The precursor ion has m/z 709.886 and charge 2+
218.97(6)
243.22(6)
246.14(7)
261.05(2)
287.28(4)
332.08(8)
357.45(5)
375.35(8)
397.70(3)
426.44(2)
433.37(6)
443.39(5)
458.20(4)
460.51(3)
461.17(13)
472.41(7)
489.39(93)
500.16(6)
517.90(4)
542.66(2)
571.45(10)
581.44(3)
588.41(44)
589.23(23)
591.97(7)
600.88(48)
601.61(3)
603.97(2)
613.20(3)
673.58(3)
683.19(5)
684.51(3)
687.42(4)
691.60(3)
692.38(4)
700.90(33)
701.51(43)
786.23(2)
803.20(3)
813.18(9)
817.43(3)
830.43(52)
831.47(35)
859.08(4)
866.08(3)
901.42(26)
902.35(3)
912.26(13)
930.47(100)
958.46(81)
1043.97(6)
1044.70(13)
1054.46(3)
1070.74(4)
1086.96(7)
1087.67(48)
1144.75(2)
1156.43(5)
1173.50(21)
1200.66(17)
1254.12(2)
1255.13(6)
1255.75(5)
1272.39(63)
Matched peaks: b2+ at 218.97, y2+ at 246.14, b3+ at 332.08, y3+ at 375.35, b4+ at 461.17, y4+ at 489.39, b5-H2O+ at 500.16, b6-H2O+ or y5-NH3+ at 571.45, y5+ at 588.41, y11++ at 600.88, y6-NH3+ at 684.51, prec-H2O++ at 700.90, b8-H2O+ or y7-NH3+ at 813.18, y7+ at 830.43, y8+ at 901.42, y8+ M+1 at 902.35, b9-H2O+ at 912.26, b9+ at 930.47, y9+ at 958.46, b10+ at 1044.70, y10+ at 1087.67, b11-NH3+ at 1156.43, b11+ at 1173.50, y11+ at 1200.66, b12+ at 1272.39
Putative IDs:
  AFLEGAELVNEVK (confidence 99%)
Formula: C64H103N15O21 | Theoretical neutral mass: 1417.7453 Da | Protein's organism: Anaerotignum neopropionicum | Measured neutral mass: 1417.757 Da | Residues the ladder does not order: A1-F2, E7-L8

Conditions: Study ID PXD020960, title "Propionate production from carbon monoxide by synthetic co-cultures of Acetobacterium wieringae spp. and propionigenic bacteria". Species listed for the study: Acetobacterium wieringae and Anaerotignum neopropionicum DSM 3847. The sample: strain: Acetobacterium wieringae strain JM + Anaerotignum neopropionicum DSM 3847; material: cell pellet; treatment: carbon monoxide with 20 mM acetate; medium: basal medium with 1 mM formate, 0.1 g/L yeast extract, 20 mM acetate, CO/N2/CO2 (50:30:20) headspace; time: day 15; extract: SDS lysate, in-gel trypsin digest; fraction: gel slice 3. Protease used: trypsin. Acquisition: CID on LTQ Orbitrap. Fragment m/z values are accurate only to about 0.5.